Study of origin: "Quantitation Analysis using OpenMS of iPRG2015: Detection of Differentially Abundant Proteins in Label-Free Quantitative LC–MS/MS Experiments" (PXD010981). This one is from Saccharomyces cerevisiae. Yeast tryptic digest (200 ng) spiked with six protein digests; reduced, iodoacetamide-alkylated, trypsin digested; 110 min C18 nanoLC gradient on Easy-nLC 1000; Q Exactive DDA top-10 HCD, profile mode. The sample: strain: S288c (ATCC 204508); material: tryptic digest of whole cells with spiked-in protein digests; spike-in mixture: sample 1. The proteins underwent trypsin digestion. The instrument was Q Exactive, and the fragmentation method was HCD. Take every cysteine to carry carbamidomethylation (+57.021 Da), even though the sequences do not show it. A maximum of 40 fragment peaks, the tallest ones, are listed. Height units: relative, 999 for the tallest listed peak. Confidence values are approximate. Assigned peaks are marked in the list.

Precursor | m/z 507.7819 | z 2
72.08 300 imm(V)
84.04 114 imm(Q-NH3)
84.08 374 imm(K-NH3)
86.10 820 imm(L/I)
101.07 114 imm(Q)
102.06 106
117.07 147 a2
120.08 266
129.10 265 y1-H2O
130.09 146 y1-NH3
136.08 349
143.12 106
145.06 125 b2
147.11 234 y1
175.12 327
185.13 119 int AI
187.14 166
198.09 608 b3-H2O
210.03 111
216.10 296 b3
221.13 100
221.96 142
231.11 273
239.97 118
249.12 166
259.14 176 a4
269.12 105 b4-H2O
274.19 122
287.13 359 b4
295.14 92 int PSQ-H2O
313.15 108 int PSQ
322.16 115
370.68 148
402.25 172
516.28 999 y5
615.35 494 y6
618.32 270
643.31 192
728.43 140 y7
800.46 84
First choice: GSAAIVPSQGK 99%
Modified residues: none | Formula: C43H75N13O15 | Mass error: -1.3 ppm | From protein: Nucleolar protein 13 (NOP13, P53883) | Position in protein: 388-398 | Precursor neutral mass: 1013.549 Da